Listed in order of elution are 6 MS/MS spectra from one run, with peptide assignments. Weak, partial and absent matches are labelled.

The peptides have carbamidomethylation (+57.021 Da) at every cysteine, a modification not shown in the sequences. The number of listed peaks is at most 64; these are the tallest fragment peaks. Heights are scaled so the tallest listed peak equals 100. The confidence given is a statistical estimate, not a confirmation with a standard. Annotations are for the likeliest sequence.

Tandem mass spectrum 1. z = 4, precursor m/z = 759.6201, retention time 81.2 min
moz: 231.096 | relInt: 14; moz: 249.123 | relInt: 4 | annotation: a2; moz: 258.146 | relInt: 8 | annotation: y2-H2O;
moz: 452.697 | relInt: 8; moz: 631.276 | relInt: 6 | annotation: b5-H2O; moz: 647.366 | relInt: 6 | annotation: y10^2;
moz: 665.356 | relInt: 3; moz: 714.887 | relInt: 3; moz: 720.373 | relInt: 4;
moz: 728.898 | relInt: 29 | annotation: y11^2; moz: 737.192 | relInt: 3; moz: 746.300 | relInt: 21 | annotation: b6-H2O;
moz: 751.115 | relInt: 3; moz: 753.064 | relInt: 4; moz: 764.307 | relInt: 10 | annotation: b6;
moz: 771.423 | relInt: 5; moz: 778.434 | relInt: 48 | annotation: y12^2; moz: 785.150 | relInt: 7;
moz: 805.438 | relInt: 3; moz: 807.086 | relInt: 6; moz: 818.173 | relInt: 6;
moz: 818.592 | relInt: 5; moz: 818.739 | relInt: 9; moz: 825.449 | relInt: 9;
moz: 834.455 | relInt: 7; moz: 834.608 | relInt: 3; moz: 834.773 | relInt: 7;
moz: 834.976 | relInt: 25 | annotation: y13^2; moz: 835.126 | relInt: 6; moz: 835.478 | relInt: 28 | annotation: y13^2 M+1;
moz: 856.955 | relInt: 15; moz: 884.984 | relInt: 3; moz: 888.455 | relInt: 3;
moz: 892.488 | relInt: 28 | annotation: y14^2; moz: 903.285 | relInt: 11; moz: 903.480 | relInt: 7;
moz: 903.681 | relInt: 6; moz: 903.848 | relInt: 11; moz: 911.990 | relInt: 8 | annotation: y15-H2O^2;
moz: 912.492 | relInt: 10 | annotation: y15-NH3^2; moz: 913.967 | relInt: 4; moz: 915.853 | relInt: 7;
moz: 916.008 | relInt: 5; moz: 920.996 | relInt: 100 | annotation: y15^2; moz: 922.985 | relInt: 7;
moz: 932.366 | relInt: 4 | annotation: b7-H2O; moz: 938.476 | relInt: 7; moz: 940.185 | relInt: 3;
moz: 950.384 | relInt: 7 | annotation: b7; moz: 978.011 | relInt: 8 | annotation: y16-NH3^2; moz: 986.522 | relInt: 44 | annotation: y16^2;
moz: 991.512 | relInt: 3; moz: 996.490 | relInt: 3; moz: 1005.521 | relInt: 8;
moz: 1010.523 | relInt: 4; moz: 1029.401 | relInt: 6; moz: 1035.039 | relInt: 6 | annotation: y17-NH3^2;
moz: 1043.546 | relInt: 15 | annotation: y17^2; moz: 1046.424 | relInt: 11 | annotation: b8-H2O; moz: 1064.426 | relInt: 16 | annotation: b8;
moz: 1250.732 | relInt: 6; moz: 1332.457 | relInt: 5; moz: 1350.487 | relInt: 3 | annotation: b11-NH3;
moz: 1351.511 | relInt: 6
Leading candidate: EFKDEDWNMGDIVYTLTNRRYLEK
Confidence in the match: good
Alternative assignments: none found

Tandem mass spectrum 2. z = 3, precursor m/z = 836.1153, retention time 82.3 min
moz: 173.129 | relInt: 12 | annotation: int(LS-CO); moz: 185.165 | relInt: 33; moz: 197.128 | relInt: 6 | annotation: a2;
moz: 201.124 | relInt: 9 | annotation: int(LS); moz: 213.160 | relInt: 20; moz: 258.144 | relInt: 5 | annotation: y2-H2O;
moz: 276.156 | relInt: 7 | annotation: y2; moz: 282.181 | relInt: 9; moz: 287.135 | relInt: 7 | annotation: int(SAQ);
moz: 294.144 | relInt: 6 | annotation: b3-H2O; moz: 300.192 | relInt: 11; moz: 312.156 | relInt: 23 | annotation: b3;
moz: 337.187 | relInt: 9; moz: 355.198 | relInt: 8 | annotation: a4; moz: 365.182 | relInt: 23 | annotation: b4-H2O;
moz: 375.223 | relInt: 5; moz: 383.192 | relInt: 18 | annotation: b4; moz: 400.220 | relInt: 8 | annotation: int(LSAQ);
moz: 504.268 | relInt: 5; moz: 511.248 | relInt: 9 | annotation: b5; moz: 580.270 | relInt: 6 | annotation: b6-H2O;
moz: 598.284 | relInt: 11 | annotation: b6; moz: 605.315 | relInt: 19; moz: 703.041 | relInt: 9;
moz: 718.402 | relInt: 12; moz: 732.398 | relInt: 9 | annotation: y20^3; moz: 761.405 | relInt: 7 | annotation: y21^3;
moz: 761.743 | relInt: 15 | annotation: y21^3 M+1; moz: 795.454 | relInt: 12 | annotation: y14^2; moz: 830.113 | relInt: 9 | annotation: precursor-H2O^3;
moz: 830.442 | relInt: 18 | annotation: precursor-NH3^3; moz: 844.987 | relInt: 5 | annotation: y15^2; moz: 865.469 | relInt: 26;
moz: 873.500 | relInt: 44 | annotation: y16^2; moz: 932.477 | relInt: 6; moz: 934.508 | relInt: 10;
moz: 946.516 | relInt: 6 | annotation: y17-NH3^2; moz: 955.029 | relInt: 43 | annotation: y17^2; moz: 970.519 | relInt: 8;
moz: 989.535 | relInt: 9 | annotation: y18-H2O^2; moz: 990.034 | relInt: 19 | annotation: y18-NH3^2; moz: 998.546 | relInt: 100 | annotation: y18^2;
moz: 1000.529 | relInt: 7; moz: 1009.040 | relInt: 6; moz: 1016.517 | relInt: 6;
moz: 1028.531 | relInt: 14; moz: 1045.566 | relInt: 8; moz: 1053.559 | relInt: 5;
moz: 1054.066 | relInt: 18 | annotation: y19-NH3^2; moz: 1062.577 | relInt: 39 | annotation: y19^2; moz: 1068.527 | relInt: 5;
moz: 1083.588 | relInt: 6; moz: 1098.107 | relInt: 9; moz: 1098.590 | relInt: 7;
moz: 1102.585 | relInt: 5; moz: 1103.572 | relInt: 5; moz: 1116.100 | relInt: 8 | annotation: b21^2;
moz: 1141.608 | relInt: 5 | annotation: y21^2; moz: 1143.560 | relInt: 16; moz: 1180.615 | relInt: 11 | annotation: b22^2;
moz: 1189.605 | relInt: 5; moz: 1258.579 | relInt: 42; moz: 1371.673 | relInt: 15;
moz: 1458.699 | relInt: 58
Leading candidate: [-17.0265]-QLSAQSYGVTSSTARRILQSLEK
Confidence in the match: good
Alternative assignments: none found

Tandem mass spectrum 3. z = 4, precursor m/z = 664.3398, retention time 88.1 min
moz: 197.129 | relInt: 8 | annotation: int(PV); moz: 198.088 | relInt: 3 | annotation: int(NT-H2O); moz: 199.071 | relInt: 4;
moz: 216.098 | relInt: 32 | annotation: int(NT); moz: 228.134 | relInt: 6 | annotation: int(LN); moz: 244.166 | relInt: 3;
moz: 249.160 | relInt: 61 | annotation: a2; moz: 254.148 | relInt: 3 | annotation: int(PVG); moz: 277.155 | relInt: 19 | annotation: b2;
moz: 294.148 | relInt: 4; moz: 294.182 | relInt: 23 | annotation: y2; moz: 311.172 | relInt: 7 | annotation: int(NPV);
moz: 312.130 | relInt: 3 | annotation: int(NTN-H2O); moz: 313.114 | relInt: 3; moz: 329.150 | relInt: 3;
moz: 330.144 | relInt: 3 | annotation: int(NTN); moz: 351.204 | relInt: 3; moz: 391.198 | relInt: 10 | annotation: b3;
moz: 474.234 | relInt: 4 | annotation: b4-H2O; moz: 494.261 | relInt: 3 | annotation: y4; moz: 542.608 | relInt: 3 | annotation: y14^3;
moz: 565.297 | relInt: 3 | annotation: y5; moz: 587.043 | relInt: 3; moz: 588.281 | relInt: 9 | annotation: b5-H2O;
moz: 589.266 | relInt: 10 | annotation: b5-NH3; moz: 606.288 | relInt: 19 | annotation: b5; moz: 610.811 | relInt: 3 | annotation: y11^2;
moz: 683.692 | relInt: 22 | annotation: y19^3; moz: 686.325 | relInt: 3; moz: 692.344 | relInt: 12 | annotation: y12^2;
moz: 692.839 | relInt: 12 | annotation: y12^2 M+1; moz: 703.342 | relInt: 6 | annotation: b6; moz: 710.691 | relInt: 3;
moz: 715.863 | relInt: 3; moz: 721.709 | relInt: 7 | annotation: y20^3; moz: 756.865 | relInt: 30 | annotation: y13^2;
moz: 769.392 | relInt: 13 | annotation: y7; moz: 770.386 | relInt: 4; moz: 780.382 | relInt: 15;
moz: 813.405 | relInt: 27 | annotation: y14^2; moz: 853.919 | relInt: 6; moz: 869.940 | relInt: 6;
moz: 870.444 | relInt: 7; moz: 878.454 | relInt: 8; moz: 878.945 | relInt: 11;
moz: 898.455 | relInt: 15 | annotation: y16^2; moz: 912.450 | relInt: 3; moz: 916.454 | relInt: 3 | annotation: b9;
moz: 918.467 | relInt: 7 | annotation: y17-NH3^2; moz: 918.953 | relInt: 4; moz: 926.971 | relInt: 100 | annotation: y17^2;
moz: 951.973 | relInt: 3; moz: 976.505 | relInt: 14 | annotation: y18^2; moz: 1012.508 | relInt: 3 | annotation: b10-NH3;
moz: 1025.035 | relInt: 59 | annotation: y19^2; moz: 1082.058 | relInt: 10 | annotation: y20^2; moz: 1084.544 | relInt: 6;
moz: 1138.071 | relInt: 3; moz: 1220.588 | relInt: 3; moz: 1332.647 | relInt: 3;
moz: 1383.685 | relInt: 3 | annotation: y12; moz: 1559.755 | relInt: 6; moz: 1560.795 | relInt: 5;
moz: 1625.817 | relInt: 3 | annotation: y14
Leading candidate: YLNTNPVGGLLEYARSHGFAAEFK
Confidence in the match: firm
Alternative assignments: none found

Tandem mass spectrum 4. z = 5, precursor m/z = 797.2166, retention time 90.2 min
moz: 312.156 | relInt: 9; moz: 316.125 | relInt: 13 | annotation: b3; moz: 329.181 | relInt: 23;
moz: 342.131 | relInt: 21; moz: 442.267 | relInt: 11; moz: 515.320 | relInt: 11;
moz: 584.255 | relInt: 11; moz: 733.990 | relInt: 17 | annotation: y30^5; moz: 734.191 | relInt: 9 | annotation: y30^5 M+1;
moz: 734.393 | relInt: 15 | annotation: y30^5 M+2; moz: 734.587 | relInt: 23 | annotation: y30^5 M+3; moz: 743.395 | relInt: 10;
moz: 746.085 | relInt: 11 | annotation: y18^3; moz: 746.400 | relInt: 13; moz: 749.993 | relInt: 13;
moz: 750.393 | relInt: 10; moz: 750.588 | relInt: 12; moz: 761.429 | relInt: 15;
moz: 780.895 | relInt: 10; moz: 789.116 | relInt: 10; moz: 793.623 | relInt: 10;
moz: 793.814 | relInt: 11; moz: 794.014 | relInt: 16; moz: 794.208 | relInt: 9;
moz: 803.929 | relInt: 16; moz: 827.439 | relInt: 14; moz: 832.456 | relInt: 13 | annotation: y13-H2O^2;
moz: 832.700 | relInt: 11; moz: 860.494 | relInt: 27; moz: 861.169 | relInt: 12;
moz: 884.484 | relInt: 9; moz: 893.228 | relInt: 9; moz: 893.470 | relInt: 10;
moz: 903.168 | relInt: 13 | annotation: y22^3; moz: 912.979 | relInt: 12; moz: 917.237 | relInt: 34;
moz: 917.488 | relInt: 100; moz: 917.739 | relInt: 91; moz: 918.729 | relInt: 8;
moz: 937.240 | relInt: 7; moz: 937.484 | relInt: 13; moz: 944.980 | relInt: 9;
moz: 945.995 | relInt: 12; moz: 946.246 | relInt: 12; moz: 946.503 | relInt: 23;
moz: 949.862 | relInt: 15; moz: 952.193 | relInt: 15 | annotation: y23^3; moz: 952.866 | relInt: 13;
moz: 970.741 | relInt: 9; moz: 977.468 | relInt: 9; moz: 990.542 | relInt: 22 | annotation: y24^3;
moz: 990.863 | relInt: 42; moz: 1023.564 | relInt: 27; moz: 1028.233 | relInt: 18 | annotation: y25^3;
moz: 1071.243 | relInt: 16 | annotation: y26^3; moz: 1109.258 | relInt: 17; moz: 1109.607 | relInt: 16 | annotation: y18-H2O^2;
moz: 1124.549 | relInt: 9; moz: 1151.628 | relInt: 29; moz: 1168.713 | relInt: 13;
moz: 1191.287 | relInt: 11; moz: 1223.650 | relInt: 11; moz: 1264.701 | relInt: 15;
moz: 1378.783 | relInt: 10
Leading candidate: NSNPDEIEIDFETLKPSTLRELERYVTSCLRKK isolated at M+1
Confidence in the match: tentative
Alternative assignments: none found

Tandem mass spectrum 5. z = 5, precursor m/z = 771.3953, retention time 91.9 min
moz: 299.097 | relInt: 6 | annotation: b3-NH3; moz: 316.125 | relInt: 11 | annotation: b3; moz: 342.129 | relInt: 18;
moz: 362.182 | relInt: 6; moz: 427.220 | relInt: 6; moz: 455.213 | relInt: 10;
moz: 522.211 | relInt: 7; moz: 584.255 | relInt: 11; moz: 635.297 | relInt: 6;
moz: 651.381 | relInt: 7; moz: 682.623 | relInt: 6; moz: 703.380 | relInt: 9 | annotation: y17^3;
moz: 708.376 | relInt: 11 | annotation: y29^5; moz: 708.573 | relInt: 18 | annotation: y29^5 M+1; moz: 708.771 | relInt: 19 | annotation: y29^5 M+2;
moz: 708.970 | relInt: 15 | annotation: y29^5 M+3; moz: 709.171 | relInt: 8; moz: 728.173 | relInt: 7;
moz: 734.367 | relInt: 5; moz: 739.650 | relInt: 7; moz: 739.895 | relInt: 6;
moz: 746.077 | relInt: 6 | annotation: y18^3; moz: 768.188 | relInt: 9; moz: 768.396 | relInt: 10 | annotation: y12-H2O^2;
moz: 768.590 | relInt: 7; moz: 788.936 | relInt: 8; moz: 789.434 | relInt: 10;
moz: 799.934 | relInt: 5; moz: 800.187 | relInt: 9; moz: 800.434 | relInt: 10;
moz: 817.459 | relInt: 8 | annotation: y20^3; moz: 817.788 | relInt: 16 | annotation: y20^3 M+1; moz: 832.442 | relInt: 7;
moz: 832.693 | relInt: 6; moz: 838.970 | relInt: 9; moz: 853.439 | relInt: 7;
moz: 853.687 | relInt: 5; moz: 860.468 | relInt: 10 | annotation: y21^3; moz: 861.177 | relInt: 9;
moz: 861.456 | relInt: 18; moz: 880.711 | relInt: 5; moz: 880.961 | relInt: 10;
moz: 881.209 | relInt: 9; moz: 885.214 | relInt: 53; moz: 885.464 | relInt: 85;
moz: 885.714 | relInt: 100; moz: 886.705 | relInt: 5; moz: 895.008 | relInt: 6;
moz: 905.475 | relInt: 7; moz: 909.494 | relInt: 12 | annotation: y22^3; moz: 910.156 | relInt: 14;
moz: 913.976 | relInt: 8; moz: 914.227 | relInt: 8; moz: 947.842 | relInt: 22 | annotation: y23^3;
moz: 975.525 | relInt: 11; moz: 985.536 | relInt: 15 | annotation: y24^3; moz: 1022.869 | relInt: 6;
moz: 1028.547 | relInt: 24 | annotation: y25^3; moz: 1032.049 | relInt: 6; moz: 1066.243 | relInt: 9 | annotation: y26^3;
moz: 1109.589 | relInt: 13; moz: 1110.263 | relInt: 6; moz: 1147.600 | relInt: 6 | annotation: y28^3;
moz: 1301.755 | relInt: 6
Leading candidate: NSNPDEIEIDFETLKPSTLRELERYVTSCLRK
Confidence in the match: good
Alternative assignments: none found

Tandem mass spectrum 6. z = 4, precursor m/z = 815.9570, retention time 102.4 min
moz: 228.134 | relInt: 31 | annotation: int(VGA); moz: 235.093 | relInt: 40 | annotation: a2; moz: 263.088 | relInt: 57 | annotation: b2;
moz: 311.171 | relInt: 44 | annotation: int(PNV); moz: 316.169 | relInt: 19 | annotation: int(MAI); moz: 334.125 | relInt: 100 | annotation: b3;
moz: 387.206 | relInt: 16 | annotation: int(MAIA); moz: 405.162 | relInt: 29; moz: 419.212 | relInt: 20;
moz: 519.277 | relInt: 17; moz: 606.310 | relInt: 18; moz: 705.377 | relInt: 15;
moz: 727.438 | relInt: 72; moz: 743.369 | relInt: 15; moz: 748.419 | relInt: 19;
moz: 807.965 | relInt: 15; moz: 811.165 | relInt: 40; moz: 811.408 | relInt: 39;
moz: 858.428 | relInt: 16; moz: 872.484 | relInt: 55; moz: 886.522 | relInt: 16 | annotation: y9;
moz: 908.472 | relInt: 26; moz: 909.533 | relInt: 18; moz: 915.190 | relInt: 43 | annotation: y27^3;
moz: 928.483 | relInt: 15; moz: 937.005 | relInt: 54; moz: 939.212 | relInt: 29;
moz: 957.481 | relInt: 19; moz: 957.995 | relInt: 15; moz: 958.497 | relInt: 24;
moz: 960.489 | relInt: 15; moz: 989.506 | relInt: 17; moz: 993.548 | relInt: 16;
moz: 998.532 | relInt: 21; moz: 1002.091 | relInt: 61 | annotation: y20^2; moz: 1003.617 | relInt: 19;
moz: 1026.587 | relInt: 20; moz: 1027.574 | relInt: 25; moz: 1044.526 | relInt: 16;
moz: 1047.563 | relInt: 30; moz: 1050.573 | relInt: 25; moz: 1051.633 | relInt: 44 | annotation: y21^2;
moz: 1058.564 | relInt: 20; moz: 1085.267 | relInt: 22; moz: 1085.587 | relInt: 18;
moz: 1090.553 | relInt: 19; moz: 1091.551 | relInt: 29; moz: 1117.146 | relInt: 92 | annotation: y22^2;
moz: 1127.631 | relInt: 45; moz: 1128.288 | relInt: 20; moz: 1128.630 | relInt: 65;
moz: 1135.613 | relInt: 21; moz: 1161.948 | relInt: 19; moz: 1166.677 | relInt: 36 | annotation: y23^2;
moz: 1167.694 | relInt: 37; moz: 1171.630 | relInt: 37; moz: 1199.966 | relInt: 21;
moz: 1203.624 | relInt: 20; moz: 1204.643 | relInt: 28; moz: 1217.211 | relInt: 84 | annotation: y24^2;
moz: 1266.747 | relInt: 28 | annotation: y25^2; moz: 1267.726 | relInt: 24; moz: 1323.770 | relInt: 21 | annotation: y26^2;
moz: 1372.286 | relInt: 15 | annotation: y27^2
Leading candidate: MMAIAPNVTVMVGELVGARLIAHAGSLLNLAK
Confidence in the match: good
Alternative assignments: none found

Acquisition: The sample was taken from Homo sapiens. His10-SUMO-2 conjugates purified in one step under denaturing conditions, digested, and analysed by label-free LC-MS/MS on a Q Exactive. Sample conditions: strain: U2OS; treatment: hydroxyurea; time: 24 h; extract: His10-SUMO-2 conjugate purification (denaturing). The peptides result from digestion with trypsin. Precursor fragmentation: HCD.